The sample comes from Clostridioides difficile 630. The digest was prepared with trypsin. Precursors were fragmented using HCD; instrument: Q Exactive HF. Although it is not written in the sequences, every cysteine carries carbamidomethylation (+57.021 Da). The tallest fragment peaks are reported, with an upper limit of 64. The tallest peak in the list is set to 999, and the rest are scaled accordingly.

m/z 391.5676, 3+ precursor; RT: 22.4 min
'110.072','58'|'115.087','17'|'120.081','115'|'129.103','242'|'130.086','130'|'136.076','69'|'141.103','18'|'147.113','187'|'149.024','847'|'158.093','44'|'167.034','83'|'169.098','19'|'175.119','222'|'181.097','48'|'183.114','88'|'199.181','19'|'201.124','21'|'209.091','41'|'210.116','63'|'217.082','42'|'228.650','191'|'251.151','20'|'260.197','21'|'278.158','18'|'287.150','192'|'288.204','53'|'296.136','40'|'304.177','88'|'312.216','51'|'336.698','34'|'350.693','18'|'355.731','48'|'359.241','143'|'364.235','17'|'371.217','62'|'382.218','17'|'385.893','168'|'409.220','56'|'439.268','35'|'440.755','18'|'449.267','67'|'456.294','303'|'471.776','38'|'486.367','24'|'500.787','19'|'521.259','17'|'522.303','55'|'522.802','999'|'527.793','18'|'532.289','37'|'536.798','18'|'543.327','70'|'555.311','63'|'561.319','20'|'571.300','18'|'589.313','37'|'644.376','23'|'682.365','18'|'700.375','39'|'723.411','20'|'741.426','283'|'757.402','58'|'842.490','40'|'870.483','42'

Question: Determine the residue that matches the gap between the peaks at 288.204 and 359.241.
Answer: The spacing comes out at 71.037. That corresponds to alanine (A), residue mass 71.037.

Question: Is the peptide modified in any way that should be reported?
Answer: No, none to report.

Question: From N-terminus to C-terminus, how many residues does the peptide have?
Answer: Residue count: 10.

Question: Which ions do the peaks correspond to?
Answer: 175.12 is y1+ +R; 288.20 is y2+ +L; 359.24 is y3+ +A; 456.29 is y4+ +P; 228.65 is y4++; 543.33 is y5+ +S; 644.38 is y6+ +T; 741.43 is y7+ +P; 371.22 is y7++; 449.27 is y8++ +R; 522.80 is y9++ +F; 158.09 is y1-NH3+; 439.27 is y4-NH3+; 723.41 is y7-H2O+; 440.76 is y8-NH3++; 700.38 is b6-NH3+; 350.69 is b6-NH3++; 385.89 is parent-NH3+++; 141.10 is internal PA-CO; 169.10 is internal PA; 304.18 is internal FR; 120.08 is Imm-F

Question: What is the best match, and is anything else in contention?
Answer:
1. KFRPTSPALR (confident, 99%)

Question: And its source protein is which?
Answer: Large ribosomal subunit protein uL2 (rplB, Q18CG3), residues 5 to 14.

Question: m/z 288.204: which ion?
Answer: The peak at m/z 288.204 is y2+: the last 2 residues (LR), charge 1+.